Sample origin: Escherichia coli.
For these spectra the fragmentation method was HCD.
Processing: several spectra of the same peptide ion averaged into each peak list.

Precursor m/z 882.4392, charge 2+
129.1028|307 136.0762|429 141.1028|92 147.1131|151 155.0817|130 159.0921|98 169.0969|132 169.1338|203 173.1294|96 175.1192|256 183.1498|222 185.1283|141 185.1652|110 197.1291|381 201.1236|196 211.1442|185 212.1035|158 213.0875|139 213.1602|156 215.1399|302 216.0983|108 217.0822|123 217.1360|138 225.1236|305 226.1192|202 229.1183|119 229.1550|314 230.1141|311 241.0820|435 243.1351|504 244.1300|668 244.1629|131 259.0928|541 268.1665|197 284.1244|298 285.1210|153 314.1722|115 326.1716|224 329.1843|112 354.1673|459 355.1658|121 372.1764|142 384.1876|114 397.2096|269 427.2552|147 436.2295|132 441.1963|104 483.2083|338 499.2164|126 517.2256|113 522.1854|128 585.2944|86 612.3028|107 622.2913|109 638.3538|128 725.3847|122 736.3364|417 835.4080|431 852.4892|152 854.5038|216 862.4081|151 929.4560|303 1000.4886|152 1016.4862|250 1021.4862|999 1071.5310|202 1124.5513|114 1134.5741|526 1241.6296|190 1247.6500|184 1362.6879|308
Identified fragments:
175.1192 → y1+ +R
436.2295 → y3+ +NF
622.2913 → y5+ +GE
736.3364 → y6+ +N
835.4080 → y7+ +V
1021.4862 → y8+ +W
1134.5741 → y9+ +L
1247.6500 → y10+ +L
1362.6879 → y11+ +D
216.0983 → b3+ +TGG
517.2256 → b6+ +SVD
285.1210 → b4-H2O+
384.1876 → b5-H2O+
499.2164 → b6-H2O+
612.3028 → b7-H2O+
725.3847 → b8-H2O+
226.1192 → int GSV-H2O
244.1300 → int GSV
159.0921 → W immonium
Best hit: TGGSVDLLWVNGENFR - very strong
Mods: none
Elemental formula: C78H118N22O25
Matched intensity: 32%
Cleavages seen: 10 of 15
Protein match: Protein YnjB (ynjB, P76223)
Residues: 90-105
Residues whose order the peaks leave open: T1-G3, S4-V5, G12-E13, N14-F15